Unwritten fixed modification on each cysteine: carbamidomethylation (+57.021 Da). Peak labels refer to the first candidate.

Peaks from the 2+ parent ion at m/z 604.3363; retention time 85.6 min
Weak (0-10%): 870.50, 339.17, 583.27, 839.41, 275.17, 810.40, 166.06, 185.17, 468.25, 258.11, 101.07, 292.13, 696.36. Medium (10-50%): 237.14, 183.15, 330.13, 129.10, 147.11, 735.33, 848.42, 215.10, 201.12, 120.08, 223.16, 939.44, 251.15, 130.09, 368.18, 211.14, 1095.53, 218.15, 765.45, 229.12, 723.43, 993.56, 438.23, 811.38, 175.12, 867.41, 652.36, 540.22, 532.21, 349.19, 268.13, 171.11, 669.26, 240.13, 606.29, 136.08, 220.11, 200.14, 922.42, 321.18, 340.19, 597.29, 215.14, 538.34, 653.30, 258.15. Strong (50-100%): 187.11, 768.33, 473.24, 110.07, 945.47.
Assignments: 187.11 a2, 330.13 b3, 129.10 y1-H2O, 147.11 y1, 215.10 b2, 130.09 y1-NH3, 765.45 y6, 993.56 y8, 438.23 y3, 652.36 y5, 136.08 imm(Y), 258.15 y2-NH3, 275.17 y2, 101.07 imm(Q)
Proposed sequence: DVDIITLYQK
Probability correct: 90%
Alternative assignments: n/a
Error: +7.0 ppm
Intensity explained: 27%
Cleavages seen: 7 of 9
Protein: UDP-glucuronosyltransferase 1A6 (UGT1A6, P19224)
Protein's organism: Homo sapiens
Precursor neutral mass: 1206.658 Da
Residues the ladder does not order: D1-V2, T6-L7

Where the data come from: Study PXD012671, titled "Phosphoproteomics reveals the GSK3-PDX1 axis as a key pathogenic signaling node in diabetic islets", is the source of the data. Species listed for the study: Homo sapiens and Mus musculus. Sample conditions: material: pancreatic islets. Enzyme used for proteolysis: trypsin. Data were collected with HCD fragmentation on Q Exactive.